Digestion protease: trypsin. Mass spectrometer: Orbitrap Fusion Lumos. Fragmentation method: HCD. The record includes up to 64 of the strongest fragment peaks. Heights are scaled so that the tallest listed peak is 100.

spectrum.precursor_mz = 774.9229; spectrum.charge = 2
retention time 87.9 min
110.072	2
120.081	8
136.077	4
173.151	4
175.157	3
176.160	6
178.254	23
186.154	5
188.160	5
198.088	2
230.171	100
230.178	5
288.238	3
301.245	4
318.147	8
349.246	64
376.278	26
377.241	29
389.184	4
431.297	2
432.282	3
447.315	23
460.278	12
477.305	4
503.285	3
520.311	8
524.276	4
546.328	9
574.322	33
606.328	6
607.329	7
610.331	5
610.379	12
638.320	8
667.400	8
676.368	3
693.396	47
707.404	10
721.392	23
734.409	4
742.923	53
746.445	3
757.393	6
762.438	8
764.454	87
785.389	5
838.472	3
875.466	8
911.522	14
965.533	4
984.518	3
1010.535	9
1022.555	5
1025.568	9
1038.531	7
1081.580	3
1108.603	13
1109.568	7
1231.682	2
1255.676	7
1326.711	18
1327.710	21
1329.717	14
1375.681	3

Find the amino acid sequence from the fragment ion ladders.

The precursor appears at m/z 774.9229 with charge 2+; its neutral mass is 1547.831 Da.

y series from the C-terminal end, starting value H2O + H+ (19.018):
y1 376.278: +357.260 = K(+229.16)
y2 447.315: +71.037 = A
y3 610.379: +163.064 = Y
y4 667.400: +57.021 = G
y5 764.454: +97.054 = P
y6 911.522: +147.068 = F
y7 1025.568: +114.046 = N
Mass difference, last y ion to MH+: 523.27 = a gap that may be F + M(+15.99), or M + Y, after taking off the terminal +229.16 (this step gives no order)

Starting from a proton (1.007), the b series reads from the N-terminus:
b1 377.241: +376.234 = F with the terminal +229.16
b2 524.276: +147.035 = M(+15.99)
b3 638.320: +114.044 = N
b4 785.389: +147.069 = F

Match = (+229.16)-FM(+15.99)NFPGYAK(+229.16), mass (calc.) = 1547.821 Da.

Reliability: very strong, 99%
Fragment assignments: 376.278: y1, 447.315: y2, 610.379: y3, 667.400: y4, 764.454: y5, 911.522: y6, 1025.568: y7, 377.241: b1, 524.276: b2, 638.320: b3, 785.389: b4, 1108.603: y8-CH4SO, 460.278: b2-CH4SO, 574.322: b3-CH4SO, 721.392: b4-CH4SO, 875.466: b6-CH4SO, 1038.531: b7-CH4SO, 1109.568: b8-CH4SO, 349.246: a1, 757.393: a4, 742.923: prec-CH4SO 2+, 318.147: internal PGY, 389.184: internal PGYA, 120.081: imm F, 136.077: imm Y, 230.171: cleaved tag